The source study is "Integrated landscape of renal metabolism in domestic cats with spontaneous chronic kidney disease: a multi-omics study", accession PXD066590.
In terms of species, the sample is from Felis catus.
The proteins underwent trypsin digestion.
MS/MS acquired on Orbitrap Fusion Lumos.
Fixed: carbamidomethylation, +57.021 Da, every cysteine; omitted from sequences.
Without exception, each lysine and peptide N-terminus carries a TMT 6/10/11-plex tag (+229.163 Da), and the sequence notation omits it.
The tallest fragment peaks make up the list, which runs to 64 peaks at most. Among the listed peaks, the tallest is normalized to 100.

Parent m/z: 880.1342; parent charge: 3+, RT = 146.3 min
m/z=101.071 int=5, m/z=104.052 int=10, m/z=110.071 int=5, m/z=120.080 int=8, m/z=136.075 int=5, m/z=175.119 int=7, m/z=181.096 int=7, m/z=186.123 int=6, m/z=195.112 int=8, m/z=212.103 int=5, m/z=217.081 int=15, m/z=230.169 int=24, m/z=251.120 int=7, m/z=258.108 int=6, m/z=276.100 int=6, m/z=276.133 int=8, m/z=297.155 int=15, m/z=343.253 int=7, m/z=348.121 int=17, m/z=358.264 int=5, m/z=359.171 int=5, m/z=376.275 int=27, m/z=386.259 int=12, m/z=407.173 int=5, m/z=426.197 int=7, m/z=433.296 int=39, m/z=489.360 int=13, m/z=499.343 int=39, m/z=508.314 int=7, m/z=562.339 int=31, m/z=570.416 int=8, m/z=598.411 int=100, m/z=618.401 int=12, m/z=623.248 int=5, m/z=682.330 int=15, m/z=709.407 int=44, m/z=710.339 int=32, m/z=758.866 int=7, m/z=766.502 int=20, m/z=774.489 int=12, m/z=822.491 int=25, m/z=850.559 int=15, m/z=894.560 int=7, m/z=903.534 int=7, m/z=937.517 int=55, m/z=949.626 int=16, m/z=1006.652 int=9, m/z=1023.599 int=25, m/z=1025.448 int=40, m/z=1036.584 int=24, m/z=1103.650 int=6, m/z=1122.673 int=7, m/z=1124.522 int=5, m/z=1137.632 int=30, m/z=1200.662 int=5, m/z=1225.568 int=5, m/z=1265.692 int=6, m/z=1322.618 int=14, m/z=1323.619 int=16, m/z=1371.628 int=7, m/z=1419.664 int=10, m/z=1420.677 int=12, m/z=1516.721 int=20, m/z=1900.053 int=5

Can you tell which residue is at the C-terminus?
Arginine (R)

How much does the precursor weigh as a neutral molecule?
The neutral mass is 2637.381 Da, from (m/z − 1.00728) × 3.

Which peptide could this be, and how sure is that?
GVIVPAQEVPPPTVPMDYSWAR (prob. 0.99)

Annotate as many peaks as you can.
101.071 [immonium Q]; 104.052 [immonium M]; 136.075 [immonium Y]; 175.119 [y1]; 230.169 [cleaved tag]; 297.155 [int PAQ]; 358.264 [a2]; 386.259 [b2]; 426.197 [int PAQE]; 499.343 [b3]; 570.416 [a4]; 598.411 [b4]; 682.330 [y5]; 710.339 [y12²⁺]; 758.866 [y13²⁺]; 766.502 [b6]; 894.560 [b7]; 1023.599 [b8]; 1025.448 [y8]; 1122.673 [b9]; 1124.522 [y9]; 1225.568 [y10]; 1322.618 [y11]; 1323.619 [y11 13C]; 1419.664 [y12]; 1420.677 [y12 13C]; 1516.721 [y13]